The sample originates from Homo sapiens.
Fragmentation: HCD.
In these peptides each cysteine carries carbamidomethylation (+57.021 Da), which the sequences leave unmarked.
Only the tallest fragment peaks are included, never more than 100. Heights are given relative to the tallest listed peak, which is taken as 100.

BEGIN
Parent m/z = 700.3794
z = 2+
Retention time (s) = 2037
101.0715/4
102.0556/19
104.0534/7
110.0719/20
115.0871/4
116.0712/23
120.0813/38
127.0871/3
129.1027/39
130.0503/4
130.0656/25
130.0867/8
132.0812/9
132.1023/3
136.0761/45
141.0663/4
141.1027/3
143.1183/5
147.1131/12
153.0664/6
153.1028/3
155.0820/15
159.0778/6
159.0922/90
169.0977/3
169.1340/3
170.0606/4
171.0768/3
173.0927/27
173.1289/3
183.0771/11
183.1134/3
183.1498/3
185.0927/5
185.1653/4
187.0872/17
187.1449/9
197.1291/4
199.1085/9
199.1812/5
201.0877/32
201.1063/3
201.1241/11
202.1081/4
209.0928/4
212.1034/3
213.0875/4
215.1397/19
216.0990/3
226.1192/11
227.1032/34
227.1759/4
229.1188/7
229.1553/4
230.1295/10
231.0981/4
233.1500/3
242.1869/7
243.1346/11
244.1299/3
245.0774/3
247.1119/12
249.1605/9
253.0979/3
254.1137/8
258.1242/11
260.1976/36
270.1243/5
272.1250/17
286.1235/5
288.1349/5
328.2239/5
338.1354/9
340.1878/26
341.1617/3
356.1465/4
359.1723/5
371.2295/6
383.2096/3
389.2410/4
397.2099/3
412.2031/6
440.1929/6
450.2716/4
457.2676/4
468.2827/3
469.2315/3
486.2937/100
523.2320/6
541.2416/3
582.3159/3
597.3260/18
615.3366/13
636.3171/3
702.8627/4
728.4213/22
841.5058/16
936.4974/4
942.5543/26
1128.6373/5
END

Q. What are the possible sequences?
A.
1. EAAWTLLEPELK	secure, 99%

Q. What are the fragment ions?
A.
102.0556	a1
129.1027	y1-18
130.0867	y1-17
147.1131	y1
159.0922	W immonium
173.0927	a2
183.0771	b2-18
187.1449	TL-28 internal
197.1291	TL-18 internal
199.1085	EP-28 internal
199.1812	LL-28 internal
201.0877	b2
209.0928	EP-18 internal
215.1397	TL internal
227.1032	EP internal
227.1759	LL internal
230.1295	AW-28 internal
242.1869	y2-18
243.1346	LE internal
244.1299	a3
254.1137	b3-18
258.1242	AW internal
260.1976	y2
270.1243	WT-18 internal
272.1250	b3
288.1349	WT internal
328.2239	TLL internal
338.1354	EPE-18 internal
340.1878	LEP internal
341.1617	AWT-18 internal
356.1465	EPE internal
359.1723	AWT internal
371.2295	y3-18
389.2410	y3
440.1929	b4-18
457.2676	TLLE internal
468.2827	y4-18
469.2315	LEPE internal
486.2937	y4
541.2416	b5-18
597.3260	y5-18
615.3366	y5
728.4213	y6
841.5058	y7
942.5543	y8
1128.6373	y9

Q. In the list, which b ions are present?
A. b2 and b3.